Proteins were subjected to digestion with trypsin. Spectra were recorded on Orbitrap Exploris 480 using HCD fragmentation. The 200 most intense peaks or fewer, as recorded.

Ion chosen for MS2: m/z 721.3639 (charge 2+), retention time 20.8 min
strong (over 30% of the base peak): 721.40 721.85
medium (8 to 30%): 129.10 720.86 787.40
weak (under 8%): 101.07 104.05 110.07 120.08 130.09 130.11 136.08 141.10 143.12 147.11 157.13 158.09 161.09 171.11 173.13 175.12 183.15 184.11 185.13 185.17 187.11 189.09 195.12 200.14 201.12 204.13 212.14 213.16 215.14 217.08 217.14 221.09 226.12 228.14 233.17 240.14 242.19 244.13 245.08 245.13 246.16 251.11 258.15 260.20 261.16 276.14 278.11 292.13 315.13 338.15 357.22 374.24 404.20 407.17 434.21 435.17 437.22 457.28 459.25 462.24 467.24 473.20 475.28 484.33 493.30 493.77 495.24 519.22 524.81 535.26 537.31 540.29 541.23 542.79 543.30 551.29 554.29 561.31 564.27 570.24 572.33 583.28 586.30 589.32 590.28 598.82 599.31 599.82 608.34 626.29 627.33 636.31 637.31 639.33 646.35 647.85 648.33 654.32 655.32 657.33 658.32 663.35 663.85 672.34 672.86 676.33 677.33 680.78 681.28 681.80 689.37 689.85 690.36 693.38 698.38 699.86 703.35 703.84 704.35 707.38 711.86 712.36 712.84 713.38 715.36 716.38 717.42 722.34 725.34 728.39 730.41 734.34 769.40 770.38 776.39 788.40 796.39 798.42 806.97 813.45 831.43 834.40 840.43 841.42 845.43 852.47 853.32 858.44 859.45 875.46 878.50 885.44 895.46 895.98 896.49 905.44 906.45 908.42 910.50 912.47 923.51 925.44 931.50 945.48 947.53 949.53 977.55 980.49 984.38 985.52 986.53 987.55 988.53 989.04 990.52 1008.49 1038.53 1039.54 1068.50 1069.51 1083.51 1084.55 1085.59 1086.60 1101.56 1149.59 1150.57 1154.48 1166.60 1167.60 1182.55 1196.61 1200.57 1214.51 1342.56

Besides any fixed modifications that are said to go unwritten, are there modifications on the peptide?
Yes. Modification entry: oxidation on M1.

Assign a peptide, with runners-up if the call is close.
M(ox)KQDAMLAYNLK (confidence 99%)

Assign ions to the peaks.
y1-H2O+ = 129.10, precursor-H2O++ = 712.36, y9+ = 1038.53, y10+ = 1166.60, imm Y = 136.08, y1+ = 147.11, b2+ = 276.14, b2-CH4SO+ = 212.14, precursor-CH4SO++ = 689.37, y5+ = 608.34, y10+ M+1 = 1167.60, y4+ = 537.31, y8+ = 923.51, y1-NH3+ = 130.09, y3+ = 374.24, y7+ = 852.47, b8+ = 905.44, y9+ M+1 = 1039.54, b9+ = 1068.50, y11++ = 647.85, y3-NH3+ = 357.22, b3+ = 404.20, y2+ = 260.20, y1-H2O+ M+1 = 130.11, imm M = 104.05, b8+ M+1 = 906.45, y2-H2O+ = 242.19, b9+ M+1 = 1069.51, imm Q = 101.07, b7+ = 834.40, b4+ = 519.22, y11-NH3++ = 639.33, internal LAYN = 462.24, internal QDA = 315.13, b10+ = 1182.55

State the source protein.
Large ribosomal subunit protein uL11 (rpl11, P62445, Methanococcus maripaludis), residues 109 to 120.

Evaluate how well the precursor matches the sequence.
The calculated m/z is 721.3625, so the error is +1.9 ppm.